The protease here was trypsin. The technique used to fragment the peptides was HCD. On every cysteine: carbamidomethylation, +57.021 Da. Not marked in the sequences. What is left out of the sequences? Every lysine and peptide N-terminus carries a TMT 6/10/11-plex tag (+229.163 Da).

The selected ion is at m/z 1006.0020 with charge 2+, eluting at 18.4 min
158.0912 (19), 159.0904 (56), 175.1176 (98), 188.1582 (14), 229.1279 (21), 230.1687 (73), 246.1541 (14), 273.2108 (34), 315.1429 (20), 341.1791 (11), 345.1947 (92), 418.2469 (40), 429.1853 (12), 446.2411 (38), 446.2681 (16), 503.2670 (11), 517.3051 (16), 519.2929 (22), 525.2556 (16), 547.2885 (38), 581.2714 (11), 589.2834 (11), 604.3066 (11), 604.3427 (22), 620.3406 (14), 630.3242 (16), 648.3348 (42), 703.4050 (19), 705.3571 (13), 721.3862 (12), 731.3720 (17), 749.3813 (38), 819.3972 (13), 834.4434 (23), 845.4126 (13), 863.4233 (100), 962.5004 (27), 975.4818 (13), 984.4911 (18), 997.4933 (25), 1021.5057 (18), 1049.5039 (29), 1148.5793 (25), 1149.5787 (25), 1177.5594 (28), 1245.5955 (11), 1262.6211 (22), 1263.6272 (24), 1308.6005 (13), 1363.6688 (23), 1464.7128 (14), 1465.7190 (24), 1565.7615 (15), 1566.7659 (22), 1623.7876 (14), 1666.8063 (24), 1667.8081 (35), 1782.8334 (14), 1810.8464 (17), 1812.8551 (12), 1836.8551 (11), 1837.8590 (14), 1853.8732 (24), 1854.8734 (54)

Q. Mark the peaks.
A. 158.0912 (y1-NH3); 159.0904 (W immonium); 175.1176 (y1); 229.1279 (y2-NH3); 230.1687 (tag ion); 246.1541 (y2); 315.1429 (WQ internal); 345.1947 (b1); 418.2469 (a2); 429.1853 (NWQ internal); 446.2411 (b2); 446.2681 (y4); 517.3051 (y5); 519.2929 (a3); 547.2885 (b3); 604.3427 (y6); 620.3406 (a4); 630.3242 (b4-H2O); 648.3348 (b4); 703.4050 (y7); 721.3862 (a5); 731.3720 (b5-H2O); 749.3813 (b5); 834.4434 (y8); 845.4126 (b6-H2O); 863.4233 (b6); 962.5004 (y9); 997.4933 (prec-NH3²⁺); 1021.5057 (a7); 1049.5039 (b7); 1148.5793 (y10); 1149.5787 (y10 13C); 1177.5594 (b8); 1245.5955 (y11-NH3); 1262.6211 (y11); 1263.6272 (y11 13C); 1308.6005 (b9); 1363.6688 (y12); 1464.7128 (y13); 1465.7190 (y13 13C)

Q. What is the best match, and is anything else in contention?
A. DTTTTNWQMVSATVAR
Certainty: 0.99

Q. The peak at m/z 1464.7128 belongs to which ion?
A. The signal at m/z 1464.7128 corresponds to y13, namely the last 13 residues (TTNWQMVSATVAR), charge 1+.

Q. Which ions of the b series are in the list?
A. b1, b2, b3, b4, b5, b6, b7, b8 and b9.

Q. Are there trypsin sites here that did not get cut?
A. It has none.